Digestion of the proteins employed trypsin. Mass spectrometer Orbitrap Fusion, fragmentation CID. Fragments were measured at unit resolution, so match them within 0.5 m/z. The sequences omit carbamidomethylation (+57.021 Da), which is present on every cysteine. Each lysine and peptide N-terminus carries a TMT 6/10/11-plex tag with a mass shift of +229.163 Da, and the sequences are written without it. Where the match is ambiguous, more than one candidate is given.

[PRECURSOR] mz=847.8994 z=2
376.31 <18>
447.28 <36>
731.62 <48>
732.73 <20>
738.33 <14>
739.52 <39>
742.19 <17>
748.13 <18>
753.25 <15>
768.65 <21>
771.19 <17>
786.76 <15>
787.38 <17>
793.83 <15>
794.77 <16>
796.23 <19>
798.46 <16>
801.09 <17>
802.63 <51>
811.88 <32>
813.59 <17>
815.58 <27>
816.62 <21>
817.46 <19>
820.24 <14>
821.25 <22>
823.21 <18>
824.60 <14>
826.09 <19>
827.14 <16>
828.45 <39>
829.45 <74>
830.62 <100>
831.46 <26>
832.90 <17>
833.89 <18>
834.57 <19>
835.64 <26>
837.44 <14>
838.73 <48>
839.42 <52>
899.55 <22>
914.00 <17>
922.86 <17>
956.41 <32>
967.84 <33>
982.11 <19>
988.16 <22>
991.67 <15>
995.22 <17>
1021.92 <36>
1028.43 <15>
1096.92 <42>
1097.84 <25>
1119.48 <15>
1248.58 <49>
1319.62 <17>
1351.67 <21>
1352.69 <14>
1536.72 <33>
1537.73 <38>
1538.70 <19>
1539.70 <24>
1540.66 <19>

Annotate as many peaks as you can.
1248.58: b7; 838.73: parent-H2O^2; 739.52: y4; 447.28: y2; 956.41: b5; 899.55: y5; 1351.67: y8; 376.31: y1; 1319.62: b8; 1119.48: b6; 1028.43: y6; 1352.69: y8 isotope

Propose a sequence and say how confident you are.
{"NYCECYEAK": "near certain"}

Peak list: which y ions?
y1, y2, y4, y5, y6 and y8.

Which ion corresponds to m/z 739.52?
You are looking at y4 at m/z 739.52, which corresponds to the last 4 residues (YEAK), charge 1+.

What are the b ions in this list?
b5, b6, b7 and b8.

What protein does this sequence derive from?
Protein lin-54 homolog (LIN54, Q6MZP7), residues 609 to 617.